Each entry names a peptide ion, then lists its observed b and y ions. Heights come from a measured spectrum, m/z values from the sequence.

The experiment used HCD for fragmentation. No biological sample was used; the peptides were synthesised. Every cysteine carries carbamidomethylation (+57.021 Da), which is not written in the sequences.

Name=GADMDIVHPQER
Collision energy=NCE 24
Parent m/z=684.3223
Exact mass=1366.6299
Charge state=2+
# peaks
  175.119|9 = y1
  244.093|9 = b3
  304.162|4 = y2
  439.746|10 = y7^2
  490.160|14 = b5
  497.259|10 = y8^2
  529.273|100 = y4
  562.779|30 = y9^2
  603.244|22 = b6
  620.293|25 = y10^2
  655.812|6 = y11^2
  666.332|80 = y5
  702.313|22 = b7
  765.400|51 = y6
  839.372|53 = b8
  878.484|15 = y7
  993.511|17 = y8

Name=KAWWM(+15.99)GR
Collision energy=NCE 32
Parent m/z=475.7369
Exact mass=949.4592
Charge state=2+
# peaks
  175.119|20 = y1
  200.139|28 = b2
  232.140|14 = y2
  376.171|5 = y5^2
  379.176|20 = y3
  386.219|14 = b3
  565.255|66 = y4
  572.298|3 = b4
  751.334|100 = y5
  822.372|86 = y6

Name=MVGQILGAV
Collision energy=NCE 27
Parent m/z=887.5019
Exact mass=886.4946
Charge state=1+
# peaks
  231.116|19 = b2
  416.196|90 = b4
  529.280|100 = b5
  642.364|72 = b6
  699.386|18 = b7
  770.423|81 = b8

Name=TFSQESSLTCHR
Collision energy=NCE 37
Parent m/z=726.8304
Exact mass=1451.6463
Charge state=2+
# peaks
  175.119|54 = y1
  249.123|42 = b2
  312.178|20 = y2
  472.209|25 = y3
  573.256|42 = y4
  686.340|27 = y5
  773.372|49 = y6
  860.404|100 = y7
  989.447|75 = y8
  1117.505|21 = y9
  1204.537|67 = y10

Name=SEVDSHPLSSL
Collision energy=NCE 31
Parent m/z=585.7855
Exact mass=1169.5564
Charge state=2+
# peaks
  110.071|6 = immonium H
  132.102|21 = y1
  217.082|100 = b2
  219.134|25 = y2
  306.166|5 = y3
  316.150|6 = b3
  431.177|1 = b4
  477.748|2 = y9^2
  516.303|44 = y5
  518.209|2 = b5
  653.362|5 = y6
  655.268|15 = b6
  740.394|16 = y7
  752.321|3 = b7
  855.421|43 = y8
  865.405|9 = b8
  952.437|8 = b9
  954.489|65 = y9
  1039.469|5 = b10
  1083.532|2 = y10

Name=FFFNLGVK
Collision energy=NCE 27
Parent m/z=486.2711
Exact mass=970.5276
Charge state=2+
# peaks
  147.113|3 = y1
  246.181|1 = y2
  295.144|17 = b2
  303.203|5 = y3
  339.203|1 = y6^2
  412.737|3 = y7^2
  416.287|4 = y4
  442.213|1 = b3
  530.330|10 = y5
  556.255|1 = b4
  677.398|100 = y6
  824.466|29 = y7

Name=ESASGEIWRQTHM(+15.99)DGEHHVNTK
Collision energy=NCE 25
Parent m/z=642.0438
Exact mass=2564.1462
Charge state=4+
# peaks
  147.113|5 = y1
  217.082|15 = b2
  299.669|15 = y5^2
  368.198|11 = y6^2
  461.230|19 = y8^2
  569.266|7 = y14^3
  592.262|12 = y10^2
  598.331|8 = y5
  623.297|7 = b11^2
  631.292|30 = y15^3
  660.791|15 = y11^2
  668.987|26 = y16^3
  712.001|12 = y17^3
  731.008|75 = y18^3
  760.019|76 = y19^3
  783.698|100 = y20^3
  807.021|7 = b21^3
  812.708|33 = y21^3